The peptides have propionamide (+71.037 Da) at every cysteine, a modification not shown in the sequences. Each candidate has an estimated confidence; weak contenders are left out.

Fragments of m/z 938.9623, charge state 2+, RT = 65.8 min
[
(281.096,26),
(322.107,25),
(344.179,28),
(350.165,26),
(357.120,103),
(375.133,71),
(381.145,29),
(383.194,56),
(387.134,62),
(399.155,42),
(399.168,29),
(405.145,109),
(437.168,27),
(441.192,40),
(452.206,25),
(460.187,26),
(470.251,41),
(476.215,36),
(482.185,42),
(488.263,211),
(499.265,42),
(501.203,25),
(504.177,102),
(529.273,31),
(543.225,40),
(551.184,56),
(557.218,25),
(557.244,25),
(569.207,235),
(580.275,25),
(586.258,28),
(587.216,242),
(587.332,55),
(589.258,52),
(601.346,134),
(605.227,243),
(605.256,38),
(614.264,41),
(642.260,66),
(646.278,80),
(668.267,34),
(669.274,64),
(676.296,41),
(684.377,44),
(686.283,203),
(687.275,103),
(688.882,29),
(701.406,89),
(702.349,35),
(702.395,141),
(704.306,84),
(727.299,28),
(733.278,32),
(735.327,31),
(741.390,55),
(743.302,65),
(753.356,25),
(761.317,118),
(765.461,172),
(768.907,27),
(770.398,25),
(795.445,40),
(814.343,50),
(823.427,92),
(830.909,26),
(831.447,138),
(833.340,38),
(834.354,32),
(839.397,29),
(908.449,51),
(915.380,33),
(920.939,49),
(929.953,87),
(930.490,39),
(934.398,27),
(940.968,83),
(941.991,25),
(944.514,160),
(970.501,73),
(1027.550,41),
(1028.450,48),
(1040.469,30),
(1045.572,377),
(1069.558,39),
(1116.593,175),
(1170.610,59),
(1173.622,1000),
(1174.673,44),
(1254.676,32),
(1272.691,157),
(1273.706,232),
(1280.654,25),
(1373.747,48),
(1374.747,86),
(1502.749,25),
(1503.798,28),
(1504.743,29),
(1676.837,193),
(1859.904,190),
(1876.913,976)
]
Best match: EACETVGATLETLHFGK
Confidence: 0.99
Chemical formula: C81H129N21O28S; Calculated mass: 1875.9037 Da; Backbone bonds with an ion: 12 of 16; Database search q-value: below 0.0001; From protein: Mitogen-activated protein kinase kinase kinase 5 (MAP3K5, Q99683); Organism: Homo sapiens; Residues the ladder does not order: E1-A2, H14-K17
Peak assignments:
b3-18: 357.120
b3: 375.133
CET-18 internal: 387.134
CET internal: 405.145
y4-18: 470.251
y4: 488.263
TLHF internal: 499.265
b4: 504.177
b5-18: 587.216
y5: 601.346
b5: 605.227
y6-18: 684.377
b6-18: 686.283
y6: 702.395
b7-18: 743.302
b7: 761.317
b8-18: 814.343
y7: 831.447
b9-18: 915.380
prec-18^2+: 929.953
y8: 944.514
y9-18: 1027.550
y9: 1045.572
y10: 1116.593
y11: 1173.622
y12-18: 1254.676
y12: 1272.691
y13: 1373.747
y15: 1676.837
prec: 1876.913

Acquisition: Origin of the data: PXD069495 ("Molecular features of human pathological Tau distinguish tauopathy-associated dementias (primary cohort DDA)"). The sample originates from Homo sapiens. Sample conditions: material: cerebral cortex; clinical group: chronic traumatic encephalopathy; extract: sarkosyl-insoluble fraction. The digesting enzyme was trypsin. These spectra were measured on timsTOF Pro.